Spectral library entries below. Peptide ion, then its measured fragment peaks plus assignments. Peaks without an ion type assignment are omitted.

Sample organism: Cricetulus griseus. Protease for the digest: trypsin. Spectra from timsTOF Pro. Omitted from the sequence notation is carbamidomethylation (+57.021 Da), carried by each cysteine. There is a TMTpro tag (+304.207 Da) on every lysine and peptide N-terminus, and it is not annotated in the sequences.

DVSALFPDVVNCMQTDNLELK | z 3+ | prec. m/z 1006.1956
120.082 28 immonium F
213.088 30 internal PD
312.156 6 internal PDV
451.318 16 y1
459.224 2 internal FPDV
519.309 3 b2
534.178 3 internal NCMQ
564.404 26 y2
588.333 2 b3-H2O
606.339 6 b3
624.336 4 y8-NH3 2+
675.434 5 y3-H2O
677.379 20 b4
685.295 4 internal PDVVNC
693.443 39 y3
769.884 3 y10-NH3 2+
790.460 51 b5
806.525 12 y4
920.571 8 y5
937.531 100 b6
1035.598 12 y6
1136.650 15 y7
1149.622 8 b8
1220.686 6 a9
1248.680 23 b9
1264.696 10 y8
1347.742 14 b10
1621.816 35 b12
1981.968 4 b15
2062.005 4 y15-H2O
2080.028 10 y15
2209.118 6 y16-H2O
Reliability: 0.99